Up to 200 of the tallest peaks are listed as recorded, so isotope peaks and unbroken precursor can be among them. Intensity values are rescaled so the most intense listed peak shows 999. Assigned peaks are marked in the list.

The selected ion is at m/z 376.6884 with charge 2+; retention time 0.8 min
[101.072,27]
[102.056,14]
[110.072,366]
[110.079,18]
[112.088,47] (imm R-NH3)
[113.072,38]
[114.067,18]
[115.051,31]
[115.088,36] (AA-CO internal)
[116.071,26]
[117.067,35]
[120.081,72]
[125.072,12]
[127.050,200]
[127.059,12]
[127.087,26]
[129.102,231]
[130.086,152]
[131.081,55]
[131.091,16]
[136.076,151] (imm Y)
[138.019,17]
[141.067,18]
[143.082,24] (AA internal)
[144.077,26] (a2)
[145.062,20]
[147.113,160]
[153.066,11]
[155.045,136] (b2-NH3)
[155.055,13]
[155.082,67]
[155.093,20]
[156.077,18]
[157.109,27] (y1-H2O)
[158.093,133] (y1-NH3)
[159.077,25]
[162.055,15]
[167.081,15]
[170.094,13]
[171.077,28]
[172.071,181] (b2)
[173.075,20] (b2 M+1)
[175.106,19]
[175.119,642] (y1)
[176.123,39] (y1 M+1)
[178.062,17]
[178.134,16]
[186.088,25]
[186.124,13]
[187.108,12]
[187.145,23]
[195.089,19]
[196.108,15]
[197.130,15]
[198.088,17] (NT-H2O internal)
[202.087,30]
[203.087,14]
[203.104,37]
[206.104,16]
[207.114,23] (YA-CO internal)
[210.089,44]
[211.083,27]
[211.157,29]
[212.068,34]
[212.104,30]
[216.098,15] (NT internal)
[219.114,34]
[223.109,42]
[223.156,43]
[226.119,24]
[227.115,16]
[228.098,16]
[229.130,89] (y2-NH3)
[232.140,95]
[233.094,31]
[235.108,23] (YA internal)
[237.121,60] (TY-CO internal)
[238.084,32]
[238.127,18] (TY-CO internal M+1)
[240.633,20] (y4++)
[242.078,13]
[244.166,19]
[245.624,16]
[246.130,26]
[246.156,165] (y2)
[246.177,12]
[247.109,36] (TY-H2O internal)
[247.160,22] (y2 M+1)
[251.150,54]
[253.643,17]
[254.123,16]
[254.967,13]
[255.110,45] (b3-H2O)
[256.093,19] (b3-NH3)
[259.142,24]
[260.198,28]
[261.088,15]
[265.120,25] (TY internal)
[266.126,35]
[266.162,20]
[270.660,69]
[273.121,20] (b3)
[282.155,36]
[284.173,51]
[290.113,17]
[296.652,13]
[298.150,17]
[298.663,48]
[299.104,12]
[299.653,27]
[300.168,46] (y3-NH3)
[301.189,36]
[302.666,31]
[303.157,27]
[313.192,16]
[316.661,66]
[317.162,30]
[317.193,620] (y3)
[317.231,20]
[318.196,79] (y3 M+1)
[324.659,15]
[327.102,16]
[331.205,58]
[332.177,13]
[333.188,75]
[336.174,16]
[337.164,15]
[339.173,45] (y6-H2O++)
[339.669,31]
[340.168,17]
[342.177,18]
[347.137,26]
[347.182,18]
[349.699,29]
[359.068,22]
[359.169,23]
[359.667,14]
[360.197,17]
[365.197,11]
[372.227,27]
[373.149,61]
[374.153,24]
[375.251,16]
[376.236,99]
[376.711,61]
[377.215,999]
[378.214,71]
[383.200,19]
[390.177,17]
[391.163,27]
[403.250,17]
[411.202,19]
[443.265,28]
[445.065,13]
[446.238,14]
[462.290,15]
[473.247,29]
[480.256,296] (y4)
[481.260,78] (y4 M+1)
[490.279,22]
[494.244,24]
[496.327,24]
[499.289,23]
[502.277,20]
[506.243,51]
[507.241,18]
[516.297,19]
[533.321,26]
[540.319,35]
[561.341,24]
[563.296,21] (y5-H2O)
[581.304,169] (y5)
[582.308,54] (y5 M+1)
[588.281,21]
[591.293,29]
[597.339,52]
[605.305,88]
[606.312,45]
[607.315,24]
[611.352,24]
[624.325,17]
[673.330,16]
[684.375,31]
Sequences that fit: {"GNTYAAR": 0.99}
Elemental formula: C31H49N11O11
Monoisotopic mass: 751.3613 Da
Precursor error: +1.3 ppm
Explained intensity: 37%
Bond coverage: 5 of 6
Source protein: Flagellar radial spoke protein 3 (RSP3, P12759)
Location: 50-56
Order not shown by the fragments: G1-N2

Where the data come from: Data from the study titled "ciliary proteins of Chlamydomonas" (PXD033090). The sample was sourced from Chlamydomonas reinhardtii. Recorded for this sample: strain: 21gr (CC-1690, mt+); genotype: wild type; material: cilia. Proteolysis: trypsin. Instrument = Q Exactive HF; fragmentation = HCD.